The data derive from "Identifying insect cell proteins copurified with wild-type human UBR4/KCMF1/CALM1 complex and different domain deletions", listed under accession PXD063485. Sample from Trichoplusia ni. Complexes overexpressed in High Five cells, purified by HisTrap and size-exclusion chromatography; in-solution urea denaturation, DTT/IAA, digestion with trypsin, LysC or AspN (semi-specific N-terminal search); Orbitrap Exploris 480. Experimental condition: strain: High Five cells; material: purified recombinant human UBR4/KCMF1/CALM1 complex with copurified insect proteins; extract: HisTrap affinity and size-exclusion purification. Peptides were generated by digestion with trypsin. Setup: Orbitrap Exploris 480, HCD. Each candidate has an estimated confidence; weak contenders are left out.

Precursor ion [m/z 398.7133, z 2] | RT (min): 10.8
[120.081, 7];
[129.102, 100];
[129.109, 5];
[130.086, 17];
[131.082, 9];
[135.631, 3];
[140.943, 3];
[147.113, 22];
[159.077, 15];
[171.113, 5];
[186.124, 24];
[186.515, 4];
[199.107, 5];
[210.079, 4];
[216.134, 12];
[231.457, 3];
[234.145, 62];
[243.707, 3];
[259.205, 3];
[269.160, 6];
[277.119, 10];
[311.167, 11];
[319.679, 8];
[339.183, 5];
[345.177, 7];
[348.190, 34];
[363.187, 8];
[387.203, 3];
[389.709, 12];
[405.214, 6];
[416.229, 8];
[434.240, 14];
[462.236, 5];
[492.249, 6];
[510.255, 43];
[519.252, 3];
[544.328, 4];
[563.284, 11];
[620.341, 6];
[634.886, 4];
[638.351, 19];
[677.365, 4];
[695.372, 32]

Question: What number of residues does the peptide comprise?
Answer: 7 residues.

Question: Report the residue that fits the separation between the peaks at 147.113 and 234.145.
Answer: Observed 87.032, residue mass 87.032, matched to serine (S).

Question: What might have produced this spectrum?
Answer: TGKFESK, probability 99%

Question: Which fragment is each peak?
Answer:
- 147.11: y(1)
- 234.15: y(2)
- 363.19: y(3)
- 510.26: y(4)
- 638.35: y(5)
- 319.68: y(5)++
- 695.37: y(6)
- 348.19: y(6)++
- 159.08: b(2)
- 434.24: b(4)
- 563.28: b(5)
- 129.10: y(1)-H2O
- 130.09: y(1)-NH3
- 216.13: y(2)-H2O
- 345.18: y(3)-H2O
- 492.25: y(4)-H2O
- 620.34: y(5)-H2O
- 311.17: y(5)-NH3++
- 677.37: y(6)-H2O
- 339.18: y(6)-H2O++
- 269.16: b(3)-H2O
- 416.23: b(4)-H2O
- 131.08: a(2)
- 389.71: precursor-H2O++
- 186.12: internal-GK
- 277.12: internal-FE
- 387.20: internal-KFE-H2O
- 405.21: internal-KFE
- 462.24: internal-GKFE
- 120.08: imm F